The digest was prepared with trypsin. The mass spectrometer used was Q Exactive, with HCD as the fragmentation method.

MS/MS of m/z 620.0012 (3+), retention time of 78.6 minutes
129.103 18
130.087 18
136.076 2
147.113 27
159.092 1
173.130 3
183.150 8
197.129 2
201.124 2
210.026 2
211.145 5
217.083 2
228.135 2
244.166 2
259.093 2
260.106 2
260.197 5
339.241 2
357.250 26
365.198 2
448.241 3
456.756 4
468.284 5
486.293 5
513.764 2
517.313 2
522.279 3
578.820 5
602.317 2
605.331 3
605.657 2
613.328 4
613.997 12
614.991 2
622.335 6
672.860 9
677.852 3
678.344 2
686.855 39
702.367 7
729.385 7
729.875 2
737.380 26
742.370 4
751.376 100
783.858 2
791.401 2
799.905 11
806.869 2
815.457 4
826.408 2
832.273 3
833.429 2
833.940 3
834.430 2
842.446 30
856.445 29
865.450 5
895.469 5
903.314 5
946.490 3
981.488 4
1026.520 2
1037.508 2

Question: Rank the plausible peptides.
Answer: {"ATLRRGAGEMLSEEPLK": "99%"}

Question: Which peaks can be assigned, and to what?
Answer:
129.103 y1-18
130.087 y1-17
147.113 y1
173.130 LS-28 internal
183.150 PL-28 internal
201.124 LS internal
211.145 PL internal
217.083 SE internal
259.093 EE internal
260.197 y2
339.241 y3-18
357.250 y3
448.241 b9-17^2+
456.756 b9^2+
468.284 y4-18
486.293 y4
513.764 b10-17^2+
522.279 b10^2+
578.820 b11^2+
613.328 b12-18^2+
613.997 prec-18^3+
622.335 b12^2+
677.852 b13-18^2+
678.344 b13-17^2+
686.855 b13^2+
702.367 y6
742.370 b14-18^2+
751.376 b14^2+
799.905 b15^2+
815.457 y7
856.445 b16^2+
895.469 b9-17
946.490 y8
1026.520 b10-17

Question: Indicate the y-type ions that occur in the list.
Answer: y1, y2, y3, y4, y6, y7 and y8.

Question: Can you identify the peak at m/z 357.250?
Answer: At m/z 357.250 the ion is y3, which denotes the last 3 residues (PLK), charge 1+.

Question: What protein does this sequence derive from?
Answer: Endoplasmic reticulum aminopeptidase 1 (Erap1, Q9EQH2), residues 94 to 110 (shared; other genes: 1).